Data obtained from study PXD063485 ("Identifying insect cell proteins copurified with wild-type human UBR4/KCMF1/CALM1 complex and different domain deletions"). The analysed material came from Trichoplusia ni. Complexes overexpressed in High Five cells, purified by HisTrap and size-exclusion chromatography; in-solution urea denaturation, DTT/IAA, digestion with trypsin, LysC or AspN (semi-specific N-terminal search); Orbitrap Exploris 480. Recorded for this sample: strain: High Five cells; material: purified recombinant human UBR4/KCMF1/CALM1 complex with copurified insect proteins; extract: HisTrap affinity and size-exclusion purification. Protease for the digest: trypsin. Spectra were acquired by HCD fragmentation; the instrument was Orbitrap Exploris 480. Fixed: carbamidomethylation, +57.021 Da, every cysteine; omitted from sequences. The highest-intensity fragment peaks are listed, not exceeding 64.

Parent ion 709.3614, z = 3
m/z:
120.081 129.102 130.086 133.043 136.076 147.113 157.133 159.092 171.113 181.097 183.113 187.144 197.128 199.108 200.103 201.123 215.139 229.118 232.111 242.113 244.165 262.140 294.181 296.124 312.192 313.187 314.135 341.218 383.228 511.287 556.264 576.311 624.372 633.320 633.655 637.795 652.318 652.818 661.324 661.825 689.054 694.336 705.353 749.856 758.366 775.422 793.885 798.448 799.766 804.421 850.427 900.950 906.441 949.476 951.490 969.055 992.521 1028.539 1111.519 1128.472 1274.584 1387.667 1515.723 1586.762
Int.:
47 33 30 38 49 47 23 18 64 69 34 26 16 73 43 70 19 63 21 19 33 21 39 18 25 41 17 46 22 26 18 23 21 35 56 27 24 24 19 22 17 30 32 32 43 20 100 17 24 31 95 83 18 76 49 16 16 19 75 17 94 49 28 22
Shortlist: {"IDPTLAQLYCFVERSADK": 0.99}
Precursor mass error: +5.2 ppm
Explained intensity: 81%
Backbone bonds with an ion: 14 of 17
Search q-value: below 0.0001
From protein: Protein 4.1 homolog isoform X1 (LOC113494423, A0A7E5VJS5)
Peak identities: y13^2 at 793.89, y14^2 at 850.43, y10 at 1274.58, y15^2 at 900.95, y16^2 at 949.48, y9 at 1111.52, internal-PT at 199.11, a2 at 201.12, internal-PT-18 at 181.10, internal-PT-28 at 171.11, b2 at 229.12, y16^3 iso1 at 633.66, y11 at 1387.67, y8 at 951.49, imm. Y at 136.08, imm. F at 120.08, y1 at 147.11, y12^2 at 758.37, internal-AQ at 200.10, internal-LAQ at 313.19, internal-PTL-18 at 294.18, imm. C(cam) at 133.04, y16^3 at 633.32, y1-18 at 129.10, y12-17^2 at 749.86, y6 at 705.35, y7 at 804.42, y11^2 at 694.34, y1-17 at 130.09, y12 at 1515.72, y10^2 at 637.80, internal-PTLAQ at 511.29, internal-TL-28 at 187.14, internal-PTL at 312.19, y5 at 576.31, y13 at 1586.76, internal-PTLA at 383.23, internal-PTLAQL at 624.37, y2 at 262.14, internal-TL at 215.14, internal-DPT-18 at 296.12, y9^2 at 556.26, internal-DPT at 314.14, internal-TL-18 at 197.13